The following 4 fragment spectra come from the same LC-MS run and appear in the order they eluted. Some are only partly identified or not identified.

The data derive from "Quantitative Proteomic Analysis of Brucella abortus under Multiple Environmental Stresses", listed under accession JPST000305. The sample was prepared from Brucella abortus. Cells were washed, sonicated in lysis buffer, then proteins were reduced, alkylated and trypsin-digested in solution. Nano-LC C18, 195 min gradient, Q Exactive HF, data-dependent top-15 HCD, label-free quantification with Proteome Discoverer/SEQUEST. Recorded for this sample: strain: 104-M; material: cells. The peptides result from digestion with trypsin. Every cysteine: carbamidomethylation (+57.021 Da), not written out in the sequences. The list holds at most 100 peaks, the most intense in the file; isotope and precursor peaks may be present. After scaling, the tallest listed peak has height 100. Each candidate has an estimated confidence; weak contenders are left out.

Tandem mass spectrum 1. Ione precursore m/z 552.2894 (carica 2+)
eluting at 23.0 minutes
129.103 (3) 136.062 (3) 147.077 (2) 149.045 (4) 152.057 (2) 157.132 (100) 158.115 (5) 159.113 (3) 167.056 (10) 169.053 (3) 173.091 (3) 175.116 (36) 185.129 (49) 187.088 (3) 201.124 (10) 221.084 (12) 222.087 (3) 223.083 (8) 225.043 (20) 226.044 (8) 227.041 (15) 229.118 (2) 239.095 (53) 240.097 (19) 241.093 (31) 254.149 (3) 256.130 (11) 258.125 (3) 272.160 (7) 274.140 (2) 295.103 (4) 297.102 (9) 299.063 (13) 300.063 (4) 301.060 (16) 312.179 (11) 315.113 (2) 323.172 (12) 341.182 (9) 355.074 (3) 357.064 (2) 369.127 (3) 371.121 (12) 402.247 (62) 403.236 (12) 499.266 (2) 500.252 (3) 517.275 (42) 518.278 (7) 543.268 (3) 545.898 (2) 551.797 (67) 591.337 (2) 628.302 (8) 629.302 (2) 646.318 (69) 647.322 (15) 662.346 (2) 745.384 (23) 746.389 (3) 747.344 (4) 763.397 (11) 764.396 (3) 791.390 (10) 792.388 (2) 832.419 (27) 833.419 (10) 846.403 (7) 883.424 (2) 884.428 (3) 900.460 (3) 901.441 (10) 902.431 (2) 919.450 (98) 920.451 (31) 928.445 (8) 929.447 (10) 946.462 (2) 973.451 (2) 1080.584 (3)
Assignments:
- 175.116: y1 +R
- 402.247: y4 +GVA
- 517.275: y5 +N(+0.98)
- 646.318: y6 +E
- 745.384: y7 +V
- 832.419: y8 +S
- 919.450: y9 +S
- 185.129: b2 +AI
- 272.160: b3 +S
- 500.252: y5-NH3
- 628.302: y6-H2O
- 901.441: y9-H2O
- 902.431: y9-NH3
- 254.149: b3-H2O
- 341.182: b4-H2O
- 157.132: a2
- 201.124: int. IS
- 229.118: int. VE
- 256.130: int. SSV-H2O
- 274.140: int. SSV
- 518.278: y5 isotope
- 629.302: y6-H2O isotope
- 647.322: y6 isotope
- 746.389: y7 isotope
- 833.419: y8 isotope
- 920.451: y9 isotope
Putative peptide: AISSVEN(+0.98)GVAR
Certainty: very high, 98%
Not ruled out: none

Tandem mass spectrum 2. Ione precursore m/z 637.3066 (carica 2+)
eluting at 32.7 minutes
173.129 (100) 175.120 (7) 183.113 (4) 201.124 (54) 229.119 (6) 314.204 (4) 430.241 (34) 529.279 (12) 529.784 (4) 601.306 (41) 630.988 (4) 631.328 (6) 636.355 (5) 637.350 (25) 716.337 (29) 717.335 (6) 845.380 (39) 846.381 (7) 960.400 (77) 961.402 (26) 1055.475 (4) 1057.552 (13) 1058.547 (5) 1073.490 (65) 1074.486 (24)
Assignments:
- 175.120: y1 +R
- 430.241: y4 +PGT
- 601.306: y6 +GN
- 716.337: y7 +N(+0.98)
- 845.380: y8 +E
- 960.400: y9 +D
- 1073.490: y10 +L
- 201.124: b2 +SI
- 314.204: b3 +L
- 1055.475: y10-H2O
- 183.113: b2-H2O
- 173.129: a2
- 229.119: int. LD
- 717.335: y7 isotope
- 846.381: y8 isotope
- 961.402: y9 isotope
- 1074.486: y10 isotope
Putative peptide: SILDEN(+0.98)GNPGTR
Certainty: very high, 99%
Not ruled out: none

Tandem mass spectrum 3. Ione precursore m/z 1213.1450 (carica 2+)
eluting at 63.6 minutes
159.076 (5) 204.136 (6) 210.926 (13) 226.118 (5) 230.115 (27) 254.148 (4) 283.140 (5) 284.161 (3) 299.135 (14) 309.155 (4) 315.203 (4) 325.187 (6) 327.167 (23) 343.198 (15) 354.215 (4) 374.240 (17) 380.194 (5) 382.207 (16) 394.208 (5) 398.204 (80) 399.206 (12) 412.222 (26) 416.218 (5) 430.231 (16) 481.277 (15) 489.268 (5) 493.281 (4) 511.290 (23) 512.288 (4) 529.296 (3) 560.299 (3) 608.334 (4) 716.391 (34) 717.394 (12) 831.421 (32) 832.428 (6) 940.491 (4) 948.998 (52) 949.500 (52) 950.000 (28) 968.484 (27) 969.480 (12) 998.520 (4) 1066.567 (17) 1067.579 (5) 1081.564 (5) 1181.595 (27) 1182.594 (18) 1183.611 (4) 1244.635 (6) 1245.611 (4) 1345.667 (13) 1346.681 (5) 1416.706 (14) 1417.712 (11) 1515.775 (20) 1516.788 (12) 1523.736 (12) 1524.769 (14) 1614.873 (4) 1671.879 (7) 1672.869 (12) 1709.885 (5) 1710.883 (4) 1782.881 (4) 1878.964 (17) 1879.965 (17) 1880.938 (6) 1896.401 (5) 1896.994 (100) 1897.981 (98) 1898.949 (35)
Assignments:
- 204.136: y2 +GK
- 374.240: y4 +GL
- 489.268: y5 +D
- 560.299: y6 +A
- 716.391: y8 +GV
- 831.421: y9 +N(+0.98)
- 968.484: y10 +H
- 1081.564: y11 +I
- 1244.635: y12 +Y
- 1345.667: y13 +T
- 1416.706: y14 +A
- 1515.775: y15 +V
- 1614.873: y16 +V
- 1671.879: y17 +G
- 1896.994: y19 +PQ
- 948.998: y19²⁺
- 998.520: y20²⁺ +V
- 159.076: b2 +SA
- 230.115: b3 +A
- 343.198: b4 +L
- 430.231: b5 +S
- 529.296: b6 +V
- 1709.885: b17
- 1782.881: y18-NH3
- 1878.964: y19-H2O
- 940.491: y19-NH3²⁺
- 325.187: b4-H2O
- 412.222: b5-H2O
- 511.290: b6-H2O
- 608.334: b7-H2O
- 315.203: a4
- 226.118: int. PQ
- 283.140: int. PQG
- 284.161: int. SVP
- 382.207: int. VPQG
- 481.277: int. PQGVV
- 717.394: y8 isotope
- 832.428: y9 isotope
- 949.500: y19²⁺ isotope
- 950.000: y19²⁺ 2nd isotope
- 969.480: y10 isotope
- 1346.681: y13 isotope
- 1417.712: y14 isotope
- 1516.788: y15 isotope
- 1672.869: y17 isotope
- 1710.883: b17 isotope
- 1879.965: y19-H2O isotope
- 1897.981: y19 isotope
Putative peptide: SAALSVPQGVVATYIHN(+0.98)GVADGLGK
Certainty: very high, 99%
Not ruled out: none

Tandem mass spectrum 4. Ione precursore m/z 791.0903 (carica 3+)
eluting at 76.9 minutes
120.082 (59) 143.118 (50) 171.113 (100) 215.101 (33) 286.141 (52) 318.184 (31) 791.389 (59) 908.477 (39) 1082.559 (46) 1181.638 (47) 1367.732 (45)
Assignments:
- 1082.559: y9
- 1181.638: y10 +V
- 1367.732: y12 +SV
- 908.477: y16²⁺
- 171.113: b2 +VA
- 143.118: a2
- 215.101: int. VD
- 286.141: int. AVD
- 120.082: imm F
Putative peptide: VAVDAVFDSVSVVTTFKEELSK isolated at M+1
Certainty: low, 60%
Not ruled out: none